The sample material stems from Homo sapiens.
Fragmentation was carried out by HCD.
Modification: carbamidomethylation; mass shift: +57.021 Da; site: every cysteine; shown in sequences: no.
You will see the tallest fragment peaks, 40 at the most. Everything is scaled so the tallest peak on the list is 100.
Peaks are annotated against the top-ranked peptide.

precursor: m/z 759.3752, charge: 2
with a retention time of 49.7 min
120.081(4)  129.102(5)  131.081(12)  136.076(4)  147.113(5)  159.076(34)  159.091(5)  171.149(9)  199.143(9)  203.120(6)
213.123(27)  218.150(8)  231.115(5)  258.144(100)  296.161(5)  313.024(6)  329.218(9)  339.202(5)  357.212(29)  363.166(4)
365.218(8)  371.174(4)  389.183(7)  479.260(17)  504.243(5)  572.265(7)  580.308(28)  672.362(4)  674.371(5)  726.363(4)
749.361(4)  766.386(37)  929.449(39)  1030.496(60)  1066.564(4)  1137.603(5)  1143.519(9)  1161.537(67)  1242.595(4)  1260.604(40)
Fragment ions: 258.144 is b3, 1161.537 is y9, 1030.496 is y8, 1260.604 is y10, 929.449 is y7, 766.386 is y6, 159.076 is b2, 357.212 is b4, 580.308 is y5, 479.260 is y4, 131.081 is a2, 171.149 is int(VV-CO), 1143.519 is y9-H2O, 199.143 is int(VV), 329.218 is a4, 365.218 is y3, 218.150 is y2, 572.265 is y9-H2O++, 203.120 is int(VM-CO), 147.113 is y1, 159.091 is immonium W, 231.115 is int(VM), 339.202 is b4-H2O, 129.102 is y1-H2O, 749.361 is y6-NH3, 1242.595 is y10-H2O, 136.076 is immonium Y, 120.081 is immonium F, 363.166 is int(TNF)
Call: SAVVMTYWTNFAK
Assignment confidence: almost certain, 99%
Chemical formula: C71H104N16O19S | Theoretical neutral mass: 1516.7384 Da | Mass error: -1.7 ppm | Explained intensity: 88% | Bonds covered: 11 of 12 | Neutral mass: 1516.736 Da